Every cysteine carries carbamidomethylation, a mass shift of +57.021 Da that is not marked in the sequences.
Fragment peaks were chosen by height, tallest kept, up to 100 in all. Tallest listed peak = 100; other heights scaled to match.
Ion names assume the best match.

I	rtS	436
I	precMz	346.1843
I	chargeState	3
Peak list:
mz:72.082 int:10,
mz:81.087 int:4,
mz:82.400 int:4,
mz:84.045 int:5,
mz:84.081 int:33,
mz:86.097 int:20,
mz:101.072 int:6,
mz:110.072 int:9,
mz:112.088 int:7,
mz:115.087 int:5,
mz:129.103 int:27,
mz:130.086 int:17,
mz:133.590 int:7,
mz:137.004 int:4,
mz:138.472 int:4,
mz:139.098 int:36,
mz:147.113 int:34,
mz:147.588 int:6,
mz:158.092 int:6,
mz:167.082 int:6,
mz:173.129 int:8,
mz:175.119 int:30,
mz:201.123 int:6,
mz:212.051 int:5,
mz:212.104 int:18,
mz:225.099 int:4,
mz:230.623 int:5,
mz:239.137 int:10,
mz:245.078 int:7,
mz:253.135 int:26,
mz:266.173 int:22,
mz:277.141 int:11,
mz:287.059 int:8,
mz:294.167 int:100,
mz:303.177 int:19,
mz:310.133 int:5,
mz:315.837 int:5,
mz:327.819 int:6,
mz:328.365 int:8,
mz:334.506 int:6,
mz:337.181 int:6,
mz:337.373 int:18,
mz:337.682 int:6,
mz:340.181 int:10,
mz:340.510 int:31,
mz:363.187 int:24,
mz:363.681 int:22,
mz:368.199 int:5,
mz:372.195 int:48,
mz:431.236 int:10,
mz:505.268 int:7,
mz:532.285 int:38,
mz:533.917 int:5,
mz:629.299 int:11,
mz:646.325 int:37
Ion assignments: imm Q-NH3 84.05, imm Q 101.07, imm H 110.07, imm R-NH3 112.09, b2++ 147.59, y1-NH3+ 158.09, y1+ 175.12, int. PN 212.10, b4++ 253.14, a2+ 266.17, b2-NH3+ 277.14, b2+ 294.17, y2+ 303.18, parent-H2O+++ 340.18, parent-NH3+++ 340.51, y6-H2O++ 363.19, y6-NH3++ 363.68, y6++ 372.20, y3+ 431.24, b4+ 505.27, y4+ 532.29, y5-NH3+ 629.30, y5+ 646.33
Sequences that fit:
1. RHPNTQQR | 99%
Mods: none | Chemical formula: C41H69N19O13 | Precursor mass error: -1.1 ppm | Share of listed intensity explained: 60% | Cleavages seen: 6 of 7 | Observed mass: 1035.531 Da

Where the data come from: The sample material stems from Homo sapiens. Conditions of this sample: material: glioblastoma cell line cells. Tandem mass spectra were obtained by HCD.